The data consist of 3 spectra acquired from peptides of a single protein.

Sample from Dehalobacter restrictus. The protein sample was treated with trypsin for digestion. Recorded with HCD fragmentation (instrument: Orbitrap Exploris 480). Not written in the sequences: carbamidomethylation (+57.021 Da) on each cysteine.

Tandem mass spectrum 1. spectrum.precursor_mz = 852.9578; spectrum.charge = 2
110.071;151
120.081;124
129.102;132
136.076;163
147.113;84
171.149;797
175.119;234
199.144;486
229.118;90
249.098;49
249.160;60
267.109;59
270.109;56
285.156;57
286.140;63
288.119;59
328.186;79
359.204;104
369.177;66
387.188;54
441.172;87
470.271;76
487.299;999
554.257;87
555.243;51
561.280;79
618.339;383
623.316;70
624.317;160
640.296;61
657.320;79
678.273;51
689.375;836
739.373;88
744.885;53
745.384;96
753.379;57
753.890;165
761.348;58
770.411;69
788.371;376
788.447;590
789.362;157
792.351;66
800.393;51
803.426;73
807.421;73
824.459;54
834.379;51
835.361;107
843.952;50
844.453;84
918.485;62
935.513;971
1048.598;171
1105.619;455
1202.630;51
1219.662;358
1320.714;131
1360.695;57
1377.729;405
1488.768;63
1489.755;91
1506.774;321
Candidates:
* VVEGTNGLFVAMPSRK	secure, 99%
What each peak is: 147.113 [y1], 487.299 [y4], 618.339 [y5], 689.375 [y6], 788.447 [y7], 935.513 [y8], 1048.598 [y9], 1105.619 [y10], 1219.662 [y11], 1320.714 [y12], 1377.729 [y13], 1506.774 [y14], 753.890 [y14++], 803.426 [y15++], 199.144 [b2], 328.186 [b3], 657.320 [b7], 770.411 [b8], 129.102 [y1-H2O], 470.271 [y4-NH3], 918.485 [y8-NH3], 1202.630 [y11-NH3], 1360.695 [y13-NH3], 1488.768 [y14-H2O], 1489.755 [y14-NH3], 744.885 [y14-H2O++], 745.384 [y14-NH3++], 640.296 [b7-NH3], 753.379 [b8-NH3], 171.149 [a2], 843.952 [prec-H2O++], 844.453 [prec-NH3++], 229.118 [VE internal], 270.109 [EGT-H2O internal], 285.156 [NGL internal], 286.140 [VEG internal], 288.119 [EGT internal], 387.188 [VEGT internal], 120.081 [F immonium]

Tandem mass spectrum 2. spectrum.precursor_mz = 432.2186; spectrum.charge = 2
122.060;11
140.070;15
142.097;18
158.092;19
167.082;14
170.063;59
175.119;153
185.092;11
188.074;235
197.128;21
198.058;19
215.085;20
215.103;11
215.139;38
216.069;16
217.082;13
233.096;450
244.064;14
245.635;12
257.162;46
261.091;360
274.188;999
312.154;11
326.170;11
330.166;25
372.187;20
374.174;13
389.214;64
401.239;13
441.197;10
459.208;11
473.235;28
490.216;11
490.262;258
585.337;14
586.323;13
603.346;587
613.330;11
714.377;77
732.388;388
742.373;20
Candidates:
* MEITDVR	secure, 99%
What each peak is: 175.119 [y1], 274.188 [y2], 389.214 [y3], 490.262 [y4], 245.635 [y4++], 603.346 [y5], 732.388 [y6], 261.091 [b2], 374.174 [b3], 158.092 [y1-NH3], 257.162 [y2-NH3], 372.187 [y3-NH3], 473.235 [y4-NH3], 585.337 [y5-H2O], 586.323 [y5-NH3], 714.377 [y6-H2O], 233.096 [a2], 197.128 [IT-H2O internal], 215.103 [DV internal], 215.139 [IT internal], 217.082 [TD internal], 312.154 [ITD-H2O internal], 330.166 [ITD internal], 459.208 [EITD internal]

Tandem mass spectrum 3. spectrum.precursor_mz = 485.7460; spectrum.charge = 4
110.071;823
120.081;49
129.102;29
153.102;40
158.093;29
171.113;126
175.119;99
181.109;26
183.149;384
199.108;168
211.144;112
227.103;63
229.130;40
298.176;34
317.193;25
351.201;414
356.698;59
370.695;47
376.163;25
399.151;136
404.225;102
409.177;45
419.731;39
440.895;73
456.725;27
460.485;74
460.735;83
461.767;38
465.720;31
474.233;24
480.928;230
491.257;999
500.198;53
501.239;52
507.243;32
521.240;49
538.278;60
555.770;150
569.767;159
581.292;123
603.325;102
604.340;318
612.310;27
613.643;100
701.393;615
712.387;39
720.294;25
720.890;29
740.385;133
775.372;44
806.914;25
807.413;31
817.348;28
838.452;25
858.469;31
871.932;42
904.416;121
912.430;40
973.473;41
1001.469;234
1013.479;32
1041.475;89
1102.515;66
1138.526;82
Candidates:
* TPEGDFRDIAHPISSAAR	secure, 99%
What each peak is: 175.119 [y1], 317.193 [y3], 404.225 [y4], 491.257 [y5], 604.340 [y6], 701.393 [y7], 351.201 [y7++], 838.452 [y8], 419.731 [y8++], 720.890 [y13++], 480.928 [y13+++], 806.914 [y15++], 538.278 [y15+++], 581.292 [y16+++], 613.643 [y17+++], 460.485 [y17++++], 199.108 [b2], 500.198 [b5], 1102.515 [b10], 158.093 [y1-NH3], 229.130 [y2-NH3], 474.233 [y5-NH3], 507.243 [b9-H2O++], 171.113 [a2], 183.149 [PI-CO internal], 211.144 [PI internal], 227.103 [PE internal], 298.176 [PIS internal], 399.151 [PEGD internal], 110.071 [H immonium], 120.081 [F immonium], 460.735 [y17++++ M+1], 807.413 [y15++ M+1]

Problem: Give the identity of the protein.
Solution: Putative septation protein SpoVG (spoVG, A0A857DDQ2).

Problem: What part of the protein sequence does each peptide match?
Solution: MEITDVR (1-7), VVEGTNGLFVAMPSRK (36-51), TPEGDFRDIAHPISSAAR (52-69).

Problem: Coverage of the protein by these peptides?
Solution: covered=41; length=85 residues; coverage=48%